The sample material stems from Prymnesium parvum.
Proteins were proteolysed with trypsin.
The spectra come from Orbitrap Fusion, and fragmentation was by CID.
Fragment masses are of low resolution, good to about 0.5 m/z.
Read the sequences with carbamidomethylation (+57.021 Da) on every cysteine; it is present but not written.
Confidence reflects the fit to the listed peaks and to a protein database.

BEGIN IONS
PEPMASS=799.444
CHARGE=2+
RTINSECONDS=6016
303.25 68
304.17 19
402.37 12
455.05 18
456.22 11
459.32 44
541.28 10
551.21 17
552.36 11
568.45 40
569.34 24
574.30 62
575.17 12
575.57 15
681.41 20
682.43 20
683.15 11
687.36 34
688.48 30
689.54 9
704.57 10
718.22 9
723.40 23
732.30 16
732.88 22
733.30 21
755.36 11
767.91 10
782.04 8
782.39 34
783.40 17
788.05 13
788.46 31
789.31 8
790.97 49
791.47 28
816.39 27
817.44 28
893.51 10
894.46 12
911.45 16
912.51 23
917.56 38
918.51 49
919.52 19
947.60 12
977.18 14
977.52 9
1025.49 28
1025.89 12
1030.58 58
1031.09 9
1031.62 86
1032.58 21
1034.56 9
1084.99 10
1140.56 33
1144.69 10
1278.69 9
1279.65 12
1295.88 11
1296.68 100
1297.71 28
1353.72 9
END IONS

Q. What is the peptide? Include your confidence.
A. VINQILTEIDGVGAR (0.99)

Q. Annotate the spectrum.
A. 303.25 (y3), 402.37 (y4), 459.32 (y5), 568.45 (b5), 574.30 (y6), 575.17 (y6 13C), 681.41 (b6), 687.36 (y7), 782.39 (b7), 783.40 (b7 13C), 816.39 (y8), 893.51 (b8-H2O), 894.46 (b8-NH3), 911.45 (b8), 917.56 (y9), 1030.58 (y10), 1278.69 (b12-NH3), 1295.88 (b12)

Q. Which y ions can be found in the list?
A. y3, y4, y5, y6, y7, y8, y9 and y10.